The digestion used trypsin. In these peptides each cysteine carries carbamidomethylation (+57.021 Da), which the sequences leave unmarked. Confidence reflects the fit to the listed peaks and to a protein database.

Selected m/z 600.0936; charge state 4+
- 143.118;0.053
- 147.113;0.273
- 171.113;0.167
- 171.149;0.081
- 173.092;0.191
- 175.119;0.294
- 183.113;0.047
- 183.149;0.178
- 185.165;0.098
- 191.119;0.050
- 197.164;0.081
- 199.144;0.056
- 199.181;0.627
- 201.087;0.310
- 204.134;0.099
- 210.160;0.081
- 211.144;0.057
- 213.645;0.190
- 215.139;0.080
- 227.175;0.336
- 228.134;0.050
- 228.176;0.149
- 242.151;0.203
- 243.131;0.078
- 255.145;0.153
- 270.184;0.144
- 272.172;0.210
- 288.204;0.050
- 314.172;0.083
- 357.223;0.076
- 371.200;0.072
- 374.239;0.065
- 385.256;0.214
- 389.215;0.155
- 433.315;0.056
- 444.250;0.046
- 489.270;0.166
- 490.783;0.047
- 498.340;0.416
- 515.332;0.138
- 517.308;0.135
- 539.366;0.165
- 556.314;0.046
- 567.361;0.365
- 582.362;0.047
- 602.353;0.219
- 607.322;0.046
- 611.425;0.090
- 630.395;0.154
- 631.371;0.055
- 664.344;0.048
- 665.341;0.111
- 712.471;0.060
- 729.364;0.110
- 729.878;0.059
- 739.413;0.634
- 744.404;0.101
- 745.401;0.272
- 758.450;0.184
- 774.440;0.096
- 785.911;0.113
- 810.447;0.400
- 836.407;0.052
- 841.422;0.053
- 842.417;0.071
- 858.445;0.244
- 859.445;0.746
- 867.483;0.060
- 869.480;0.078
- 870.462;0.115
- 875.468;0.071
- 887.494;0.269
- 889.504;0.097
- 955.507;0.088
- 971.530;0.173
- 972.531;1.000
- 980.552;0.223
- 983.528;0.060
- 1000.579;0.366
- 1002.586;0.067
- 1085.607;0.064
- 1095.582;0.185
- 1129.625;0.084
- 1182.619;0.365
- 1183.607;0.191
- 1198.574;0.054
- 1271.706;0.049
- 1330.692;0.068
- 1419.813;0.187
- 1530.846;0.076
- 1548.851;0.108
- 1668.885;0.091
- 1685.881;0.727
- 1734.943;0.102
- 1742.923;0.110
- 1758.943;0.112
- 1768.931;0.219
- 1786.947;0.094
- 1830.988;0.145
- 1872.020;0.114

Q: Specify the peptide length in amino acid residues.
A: 20 residues.

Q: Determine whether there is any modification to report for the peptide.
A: No, none.

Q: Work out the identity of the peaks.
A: y1 (175.12); y2-NH3 (255.15); y2 (272.17); b3 (357.22); y3 (385.26); y4 (498.34); a5 (539.37); b5 (567.36); y5 (611.43); y6 (712.47); y13++ (774.44); y14++ (867.48); y16++ (972.53); b10 (1271.71); y12 (1419.81); y13-NH3 (1530.85); b14-NH3 (1668.89); b14 (1685.88); a15 (1758.94); b15-H2O (1768.93); b15 (1786.95); y15 (1830.99)

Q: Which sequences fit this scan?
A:
  LRSPLPWQHRLEGDTLIIPR	very strong, 99%

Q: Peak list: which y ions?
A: y1, y2, y3, y4, y5, y6, y12, y13, y14, y15 and y16.

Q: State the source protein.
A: Basement membrane-specific heparan sulfate proteoglycan core protein (HSPG2, P98160), residues 3248 to 3267.

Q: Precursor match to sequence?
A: Against the calculated m/z of 600.0933, the error is +0.5 ppm.

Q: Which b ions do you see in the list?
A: b3, b5, b10, b14 and b15.